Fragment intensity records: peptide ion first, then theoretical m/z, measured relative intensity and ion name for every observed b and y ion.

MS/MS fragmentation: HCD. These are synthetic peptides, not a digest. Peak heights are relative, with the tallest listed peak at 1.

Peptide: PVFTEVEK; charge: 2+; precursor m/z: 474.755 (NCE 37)
147.113 → 0.869 y1
197.128 → 1.000 b2
276.155 → 0.392 y2
344.197 → 0.140 b3
375.224 → 0.506 y3
504.266 → 0.236 y4
605.314 → 0.417 y5
752.383 → 0.940 y6
802.398 → 0.110 b7
851.451 → 0.396 y7

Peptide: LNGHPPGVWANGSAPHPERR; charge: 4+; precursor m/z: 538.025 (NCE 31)
175.119 → 0.274 y1
331.220 → 0.072 y2
396.217 → 0.115 y6(2+)
422.215 → 0.137 b4
431.736 → 0.081 y7(2+)
475.252 → 0.091 y8(2+)
479.748 → 0.083 b9(2+)
503.762 → 0.518 y9(2+)
511.927 → 0.119 y14(3+)
515.267 → 0.156 b10(2+)
519.267 → 0.074 b5
560.784 → 1.000 y10(2+)
576.629 → 0.147 y16(3+)
596.302 → 0.957 y11(2+)
641.322 → 0.095 y18(3+)
673.342 → 0.112 b7
679.337 → 0.282 y19(3+)
689.342 → 0.421 y12(2+)
772.410 → 0.364 b8
864.440 → 0.176 y16(2+)

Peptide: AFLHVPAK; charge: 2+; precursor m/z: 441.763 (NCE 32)
147.113 → 0.379 y1
218.150 → 0.129 y2
219.113 → 0.345 b2
276.169 → 0.272 y5(2+)
315.203 → 1.000 y3
332.197 → 0.020 b3
332.711 → 0.181 y6(2+)
406.245 → 0.108 y7(2+)
414.271 → 0.286 y4
469.256 → 0.225 b4
551.330 → 0.190 y5
568.324 → 0.192 b5
664.414 → 0.201 y6
736.414 → 0.017 b7
811.482 → 0.029 y7

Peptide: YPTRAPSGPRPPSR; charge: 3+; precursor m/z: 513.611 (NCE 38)
175.119 → 1.000 y1
228.632 → 0.095 y4(2+)
261.123 → 0.130 b2
355.209 → 0.120 y6(2+)
359.204 → 0.134 y3
427.236 → 0.074 y8(2+)
456.257 → 0.733 y4
475.762 → 0.267 y9(2+)
511.281 → 0.486 y10(2+)
518.272 → 0.118 b4
542.288 → 0.310 b10(2+)
589.309 → 0.077 b5
639.341 → 0.073 b12(2+)
639.855 → 0.073 y12(2+)
682.857 → 0.154 b13(2+)
688.381 → 0.078 y13(2+)
773.394 → 0.068 b7
830.416 → 0.142 b8

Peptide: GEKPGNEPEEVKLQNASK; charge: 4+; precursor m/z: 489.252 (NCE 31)
147.113 → 0.407 y1
187.071 → 0.248 b2
234.145 → 0.142 y2
356.667 → 0.123 b7(2+)
394.735 → 0.076 y7(2+)
414.894 → 1.000 y11(3+)
419.225 → 0.122 y4
444.269 → 0.148 y8(2+)
469.241 → 0.079 b5
508.790 → 0.212 y9(2+)
547.281 → 0.308 y15(3+)
547.283 → 0.308 y5
573.312 → 0.302 y10(2+)
583.283 → 0.248 b6
589.979 → 0.305 y16(3+)
621.838 → 0.961 y11(2+)
660.367 → 0.192 y6
712.326 → 0.170 b7
788.462 → 0.111 y7

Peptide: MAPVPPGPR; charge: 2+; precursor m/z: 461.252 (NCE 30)
203.085 → 0.077 b2
262.153 → 1.000 y5(2+)
300.138 → 0.039 b3
360.214 → 0.232 y7(2+)
426.246 → 0.058 y4
523.299 → 0.828 y5
622.367 → 0.032 y6
719.420 → 0.391 y7
790.457 → 0.017 y8

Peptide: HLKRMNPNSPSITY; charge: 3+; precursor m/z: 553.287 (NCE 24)
182.081 → 0.667 y1
251.150 → 0.064 b2
283.129 → 0.548 y2
539.782 → 0.113 b9(2+)
580.298 → 0.008 y5
588.309 → 0.025 b10(2+)
631.825 → 0.475 b11(2+)
688.367 → 1.000 b12(2+)
738.891 → 0.642 b13(2+)
780.430 → 0.023 b6
991.525 → 0.008 b8
1078.557 → 0.012 b9

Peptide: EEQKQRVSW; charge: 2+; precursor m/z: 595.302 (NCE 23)
205.097 → 0.156 y1
259.092 → 0.148 b2
292.129 → 0.425 y2
387.151 → 0.180 b3
400.206 → 0.098 b6(2+)
449.741 → 0.472 b7(2+)
466.259 → 1.000 y7(2+)
493.257 → 0.812 b8(2+)
515.246 → 0.101 b4
530.780 → 0.320 y8(2+)
547.299 → 0.358 y4
643.305 → 0.104 b5
675.357 → 0.667 y5
799.406 → 0.082 b6
803.452 → 0.364 y6
898.474 → 0.415 b7
931.511 → 0.150 y7
985.506 → 0.107 b8

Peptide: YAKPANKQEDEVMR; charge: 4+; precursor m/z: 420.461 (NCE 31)
175.119 → 0.351 y1
203.118 → 0.045 y3(2+)
235.108 → 0.117 b2
266.150 → 0.009 b5(2+)
306.159 → 1.000 y2
323.171 → 0.012 b6(2+)
363.203 → 0.041 b3
382.524 → 0.040 b10(3+)
387.219 → 0.012 b7(2+)
405.228 → 0.602 y3
425.539 → 0.009 b11(3+)
439.547 → 0.234 y11(3+)
451.248 → 0.039 b8(2+)
482.245 → 0.096 y12(3+)
515.769 → 0.071 b9(2+)
517.750 → 0.051 y8(2+)
531.293 → 0.028 b5
534.270 → 0.299 y4
573.283 → 0.090 b10(2+)
574.772 → 0.114 y9(2+)
610.290 → 0.114 y10(2+)
637.804 → 0.034 b11(2+)
645.336 → 0.031 b6
649.297 → 0.119 y5
658.817 → 0.928 y11(2+)
773.430 → 0.012 b7
778.340 → 0.107 y6
906.399 → 0.135 y7
1034.494 → 0.026 y8
1148.536 → 0.022 y9
1219.574 → 0.014 y10

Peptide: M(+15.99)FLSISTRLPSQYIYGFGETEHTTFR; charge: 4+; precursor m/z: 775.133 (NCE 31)
175.119 → 0.216 y1
295.111 → 1.000 b2
322.187 → 0.117 y2
331.174 → 0.135 y5(2+)
395.696 → 0.038 y6(2+)
408.195 → 1.000 b3
423.235 → 0.151 y3
446.220 → 0.083 y7(2+)
476.750 → 0.111 b8(2+)
495.227 → 0.126 b4
510.741 → 0.061 y8(2+)
524.283 → 0.311 y4
533.292 → 0.036 b9(2+)
539.252 → 0.209 y9(2+)
612.786 → 0.305 y10(2+)
625.334 → 0.035 b11(2+)
641.297 → 0.472 y11(2+)
661.342 → 0.322 y5
678.318 → 0.070 y17(3+)
689.363 → 0.080 b12(2+)
722.828 → 0.567 y12(2+)
770.895 → 0.189 b13(2+)
779.370 → 0.136 y13(2+)
790.384 → 0.180 y6
801.729 → 0.054 y20(3+)
827.437 → 0.076 b14(2+)
830.740 → 0.237 y21(3+)
868.434 → 0.165 y22(3+)
891.432 → 0.396 y7
892.432 → 0.209 b23(3+)
897.445 → 0.328 y23(3+)
935.140 → 0.118 y24(3+)
968.447 → 0.055 y16(2+)
1020.474 → 0.125 y8
1065.576 → 0.088 b9
1077.496 → 0.488 y9
1224.564 → 0.138 y10
1249.661 → 0.050 b11
1281.586 → 0.472 y11
1444.649 → 0.445 y12
1557.733 → 0.055 y13

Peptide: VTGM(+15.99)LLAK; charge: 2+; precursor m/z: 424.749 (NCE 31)
147.113 → 0.517 y1
201.123 → 0.412 b2
218.150 → 0.211 y2
331.234 → 0.122 y3
375.215 → 0.170 y7(2+)
444.318 → 0.069 y4
648.375 → 0.971 y6
749.423 → 1.000 y7

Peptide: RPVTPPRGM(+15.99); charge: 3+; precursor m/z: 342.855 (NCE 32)
166.053 → 0.090 y1
254.161 → 0.771 b2
276.169 → 0.040 b5(2+)
287.144 → 0.116 y5(2+)
353.230 → 1.000 b3
379.176 → 0.048 y3
454.277 → 0.410 b4
476.229 → 0.941 y4
573.281 → 0.530 y5

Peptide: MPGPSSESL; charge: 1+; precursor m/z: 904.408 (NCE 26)
219.134 → 0.014 y2
229.101 → 0.062 b2
286.122 → 0.019 b3
348.177 → 0.005 y3
383.175 → 0.032 b4
435.209 → 0.023 y4
470.207 → 0.110 b5
522.241 → 0.007 y5
557.239 → 0.081 b6
619.293 → 0.359 y6
676.315 → 0.590 y7
686.281 → 0.434 b7
773.368 → 1.000 y8

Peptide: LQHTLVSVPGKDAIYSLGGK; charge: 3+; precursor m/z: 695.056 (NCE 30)
131.081 → 0.018 y3(2+)
147.113 → 0.103 y1
204.134 → 0.065 y2
242.150 → 0.209 b2
261.156 → 0.139 y3
374.240 → 0.050 y4
379.209 → 0.152 b3
390.224 → 0.038 b7(2+)
461.272 → 0.072 y5
462.245 → 0.031 y9(2+)
480.257 → 0.072 b4
526.293 → 0.060 y10(2+)
554.803 → 0.032 y11(2+)
593.341 → 0.067 b5
603.330 → 1.000 y12(2+)
624.335 → 0.201 y6
652.864 → 0.034 y13(2+)
692.409 → 0.125 b6
696.380 → 0.033 y14(2+)
737.419 → 0.104 y7
745.914 → 0.070 y15(2+)
779.441 → 0.109 b7
802.456 → 0.125 y16(2+)
808.456 → 0.118 y8
852.980 → 0.172 y17(2+)
878.509 → 0.061 b8
921.510 → 0.351 y18(2+)
923.483 → 0.179 y9
1108.600 → 0.077 y11
1205.652 → 0.351 y12
1391.753 → 0.035 y14